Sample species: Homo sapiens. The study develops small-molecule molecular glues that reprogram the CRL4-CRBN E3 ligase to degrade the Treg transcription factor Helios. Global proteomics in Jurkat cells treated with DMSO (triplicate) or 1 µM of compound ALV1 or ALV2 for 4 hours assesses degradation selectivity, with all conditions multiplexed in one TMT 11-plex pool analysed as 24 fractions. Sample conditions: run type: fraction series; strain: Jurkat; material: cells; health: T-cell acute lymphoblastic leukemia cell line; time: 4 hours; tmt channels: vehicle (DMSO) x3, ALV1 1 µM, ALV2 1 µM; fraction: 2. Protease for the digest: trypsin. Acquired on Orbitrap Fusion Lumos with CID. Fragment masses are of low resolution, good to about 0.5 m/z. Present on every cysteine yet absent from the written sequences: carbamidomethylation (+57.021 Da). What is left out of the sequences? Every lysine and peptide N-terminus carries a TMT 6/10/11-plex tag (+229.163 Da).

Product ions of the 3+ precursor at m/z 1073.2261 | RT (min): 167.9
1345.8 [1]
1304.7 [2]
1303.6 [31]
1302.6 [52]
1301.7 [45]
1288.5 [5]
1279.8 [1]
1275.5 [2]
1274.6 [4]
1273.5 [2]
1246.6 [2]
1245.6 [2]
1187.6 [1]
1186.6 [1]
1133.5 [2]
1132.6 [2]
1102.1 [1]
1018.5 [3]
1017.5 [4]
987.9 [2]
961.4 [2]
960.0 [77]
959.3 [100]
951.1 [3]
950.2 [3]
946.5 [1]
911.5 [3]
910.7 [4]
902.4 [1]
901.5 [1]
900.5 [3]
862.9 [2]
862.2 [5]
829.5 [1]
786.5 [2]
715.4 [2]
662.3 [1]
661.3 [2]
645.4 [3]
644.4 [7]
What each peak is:
| m/z | ion |
|---|---|
| 644.4 | y4 |
| 1017.5 | y8 |
| 1132.6 | y9 |
| 1245.6 | y10 |
| 862.2 | y15^2 |
| 910.7 | y16^2 |
| 959.3 | y17^2 |
| 1301.7 | b10 |
| 645.4 | y4 isotope |
| 1018.5 | y8 isotope |
| 1133.5 | y9 isotope |
| 1246.6 | y10 isotope |
Shortlist:
1. ASCLPAMLLDPPPGSHVIDACAAPGNK (confidence 99%)
Mods: only the fixed ones; Bond coverage: 7 of 26; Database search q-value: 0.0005; Protein: 28S rRNA (cytosine-C(5))-methyltransferase (NSUN5, Q96P11); Taxon: Homo sapiens